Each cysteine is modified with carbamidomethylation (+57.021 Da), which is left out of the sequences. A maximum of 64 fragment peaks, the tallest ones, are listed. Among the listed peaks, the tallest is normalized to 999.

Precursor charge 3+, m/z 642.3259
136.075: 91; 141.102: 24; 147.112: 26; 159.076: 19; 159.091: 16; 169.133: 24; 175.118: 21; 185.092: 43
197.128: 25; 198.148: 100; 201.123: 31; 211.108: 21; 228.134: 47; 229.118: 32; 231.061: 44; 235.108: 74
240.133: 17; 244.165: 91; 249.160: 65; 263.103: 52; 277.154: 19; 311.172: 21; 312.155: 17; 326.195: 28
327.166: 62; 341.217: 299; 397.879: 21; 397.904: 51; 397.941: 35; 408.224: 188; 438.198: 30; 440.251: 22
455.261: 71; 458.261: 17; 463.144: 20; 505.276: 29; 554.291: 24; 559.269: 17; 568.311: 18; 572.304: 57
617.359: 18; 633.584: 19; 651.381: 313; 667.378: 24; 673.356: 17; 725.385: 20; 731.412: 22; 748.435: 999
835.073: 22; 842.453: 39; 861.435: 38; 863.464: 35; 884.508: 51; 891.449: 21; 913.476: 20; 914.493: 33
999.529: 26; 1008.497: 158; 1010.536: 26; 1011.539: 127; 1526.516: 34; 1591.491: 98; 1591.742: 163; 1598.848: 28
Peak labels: y1 (147.112) | y2 (244.165) | y3 (341.217) | y4 (455.261) | y6 (651.381) | y6(2+) (326.195) | y7 (748.435) | y8 (863.464) | y9 (1010.536) | b2 (228.134) | b6 (572.304) | y7-17 (731.412) | b2-17 (211.108) | b6-18 (554.291) | b7-18 (667.378) | int PV-28 (169.133) | int PV (197.128) | int SL (201.123) | int LD (229.118) | int DD (231.061) | int DF-28 (235.108) | int DF (263.103) | int PVN (311.172) | int PPVN (408.224) | int PPVNP (505.276)
Call: VQSGSLLDDFDPPVNPPK
Match probability: 0.99
Could also be: none
Mods: none | Elemental formula: C86H133N21O29 | Theoretical neutral mass: 1923.9578 Da | Precursor error: -1.0 ppm | Backbone bonds with an ion: 10 of 17 | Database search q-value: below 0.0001 | Residues the ladder does not order: V1-Q2, S3-L6, L7-D9, P13-V14

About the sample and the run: Source species: Schistosoma mansoni. Reanalysis of shotgun proteomics data from dissected esophageal fragments of adult Schistosoma mansoni worms, aimed at characterising esophageal gland proteins (such as MEG proteins) as potential vaccine antigens. The original design compared esophageal fragments with the posterior male body as a reference proteome. Conditions of this sample: material: esophageal fragment of adult worm; time: adult, 45 days after mouse infection. Protease used: trypsin. The peptides were measured on Q Exactive HF.